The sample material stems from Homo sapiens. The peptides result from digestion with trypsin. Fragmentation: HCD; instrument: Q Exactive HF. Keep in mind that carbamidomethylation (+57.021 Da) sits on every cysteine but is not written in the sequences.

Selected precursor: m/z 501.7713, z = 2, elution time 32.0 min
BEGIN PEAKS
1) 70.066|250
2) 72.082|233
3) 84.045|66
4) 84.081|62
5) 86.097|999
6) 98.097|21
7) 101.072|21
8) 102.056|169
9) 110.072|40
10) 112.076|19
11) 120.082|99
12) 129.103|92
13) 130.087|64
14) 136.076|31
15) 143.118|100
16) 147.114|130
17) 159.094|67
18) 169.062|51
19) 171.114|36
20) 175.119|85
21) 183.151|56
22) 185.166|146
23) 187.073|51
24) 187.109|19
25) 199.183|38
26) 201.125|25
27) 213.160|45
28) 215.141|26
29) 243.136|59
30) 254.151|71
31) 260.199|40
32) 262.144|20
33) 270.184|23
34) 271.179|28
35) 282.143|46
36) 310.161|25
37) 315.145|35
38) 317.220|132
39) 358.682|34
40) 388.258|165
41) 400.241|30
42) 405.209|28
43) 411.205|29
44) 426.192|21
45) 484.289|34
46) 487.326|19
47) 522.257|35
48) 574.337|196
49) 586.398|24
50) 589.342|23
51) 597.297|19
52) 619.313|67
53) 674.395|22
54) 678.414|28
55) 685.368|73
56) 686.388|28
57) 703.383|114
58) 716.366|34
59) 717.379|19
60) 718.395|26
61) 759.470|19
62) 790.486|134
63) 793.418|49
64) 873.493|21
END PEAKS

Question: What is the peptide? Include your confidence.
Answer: EGLEWAGLK (confidence 99%)

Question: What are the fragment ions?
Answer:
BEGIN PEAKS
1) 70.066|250 [?]
2) 72.082|233 [?]
3) 84.045|66 [immonium E-H2O]
4) 84.081|62 [immonium K-NH3]
5) 86.097|999 [immonium L/I]
6) 98.097|21 [?]
7) 101.072|21 [?]
8) 102.056|169 [a1]
9) 110.072|40 [?]
10) 112.076|19 [?]
11) 120.082|99 [?]
12) 129.103|92 [y1-H2O]
13) 130.087|64 [y1-NH3]
14) 136.076|31 [?]
15) 143.118|100 [internal GL-CO]
16) 147.114|130 [y1]
17) 159.094|67 [immonium W]
18) 169.062|51 [b2-H2O]
19) 171.114|36 [internal GL]
20) 175.119|85 [?]
21) 183.151|56 [?]
22) 185.166|146 [?]
23) 187.073|51 [b2]
24) 187.109|19 [?]
25) 199.183|38 [?]
26) 201.125|25 [?]
27) 213.160|45 [?]
28) 215.141|26 [internal LE-CO]
29) 243.136|59 [internal LE]
30) 254.151|71 [?]
31) 260.199|40 [y2]
32) 262.144|20 [?]
33) 270.184|23 [?]
34) 271.179|28 [?]
35) 282.143|46 [b3-H2O]
36) 310.161|25 [?]
37) 315.145|35 [internal WAG]
38) 317.220|132 [y3]
39) 358.682|34 [?]
40) 388.258|165 [y4]
41) 400.241|30 [?]
42) 405.209|28 [?]
43) 411.205|29 [?]
44) 426.192|21 [?]
45) 484.289|34 [?]
46) 487.326|19 [?]
47) 522.257|35 [?]
48) 574.337|196 [y5]
49) 586.398|24 [?]
50) 589.342|23 [?]
51) 597.297|19 [?]
52) 619.313|67 [?]
53) 674.395|22 [?]
54) 678.414|28 [?]
55) 685.368|73 [y6-H2O]
56) 686.388|28 [?]
57) 703.383|114 [y6]
58) 716.366|34 [?]
59) 717.379|19 [?]
60) 718.395|26 [?]
61) 759.470|19 [?]
62) 790.486|134 [?]
63) 793.418|49 [?]
64) 873.493|21 [y8]
END PEAKS

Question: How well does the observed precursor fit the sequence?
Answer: m/z (calc) = 501.7664; error = +9.8 ppm.

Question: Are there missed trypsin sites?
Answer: There are none.

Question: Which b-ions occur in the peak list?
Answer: b2.